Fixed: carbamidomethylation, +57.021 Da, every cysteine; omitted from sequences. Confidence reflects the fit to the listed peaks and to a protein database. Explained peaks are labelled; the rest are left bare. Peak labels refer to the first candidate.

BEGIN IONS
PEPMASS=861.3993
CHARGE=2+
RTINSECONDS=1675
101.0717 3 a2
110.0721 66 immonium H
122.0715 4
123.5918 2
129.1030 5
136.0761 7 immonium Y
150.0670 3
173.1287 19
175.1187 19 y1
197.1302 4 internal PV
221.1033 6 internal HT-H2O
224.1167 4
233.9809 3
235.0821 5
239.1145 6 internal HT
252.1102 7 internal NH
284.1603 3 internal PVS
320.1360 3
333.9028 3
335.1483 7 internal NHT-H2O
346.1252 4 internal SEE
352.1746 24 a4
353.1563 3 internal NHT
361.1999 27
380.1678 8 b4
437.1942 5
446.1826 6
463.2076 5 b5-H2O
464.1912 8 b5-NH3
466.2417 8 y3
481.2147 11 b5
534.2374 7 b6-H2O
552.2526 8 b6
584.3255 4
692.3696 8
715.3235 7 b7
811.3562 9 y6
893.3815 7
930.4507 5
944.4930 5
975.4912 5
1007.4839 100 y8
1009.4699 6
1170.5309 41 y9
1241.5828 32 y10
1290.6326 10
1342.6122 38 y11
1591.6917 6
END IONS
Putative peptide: GANHTAYPVSEEYQR (prob. 99%)
Chemical formula: C74H108N22O26 | Monoisotopic mass: 1720.7805 Da | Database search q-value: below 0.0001 | Protein: Flagellar protein FliL (fliL, Q56333) | Location: 61-75 | Neutral mass: 1720.784 Da | Order not shown by the fragments: G1-H4, P8-V9, S10-E12, Y13-Q14

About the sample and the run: Sample conditions: material: cell pellet. Peptides were produced with trypsin as the protease. Analysis was carried out on Q Exactive.